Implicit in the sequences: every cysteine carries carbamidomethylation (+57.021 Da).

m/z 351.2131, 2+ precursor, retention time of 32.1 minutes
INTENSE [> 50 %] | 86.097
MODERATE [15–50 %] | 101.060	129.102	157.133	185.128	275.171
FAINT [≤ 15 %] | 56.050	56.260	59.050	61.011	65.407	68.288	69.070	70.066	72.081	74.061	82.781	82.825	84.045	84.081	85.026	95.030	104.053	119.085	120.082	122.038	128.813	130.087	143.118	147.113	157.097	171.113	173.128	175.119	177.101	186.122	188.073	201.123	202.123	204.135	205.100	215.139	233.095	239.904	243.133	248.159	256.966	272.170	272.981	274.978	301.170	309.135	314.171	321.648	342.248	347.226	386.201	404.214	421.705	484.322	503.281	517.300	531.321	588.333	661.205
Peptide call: IAIEAGK (high, 99%)
Modifications: none
Error: -0.4 ppm
Backbone bonds with an ion: 6 of 6
Measured neutral mass: 700.412 Da
Peaks accounted for: 84.045 is imm E-H2O, 84.081 is imm K-NH3, 86.097 is imm L/I, 129.102 is y1-H2O+, 130.087 is y1-NH3+, 147.113 is y1+, 157.133 is a2+, 185.128 is b2+, 186.122 is y2-H2O+, 204.135 is y2+, 215.139 is int. IE-CO, 243.133 is int. IE, 275.171 is y3+, 314.171 is int. AIE, 386.201 is y4-H2O+, 404.214 is y4+, 517.300 is y5+, 588.333 is y6+

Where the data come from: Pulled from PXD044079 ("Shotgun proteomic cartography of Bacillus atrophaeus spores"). The sample was obtained from Bacillus atrophaeus ATCC 9372. The protein sample was treated with trypsin for digestion. Instrument of acquisition: Q Exactive HF.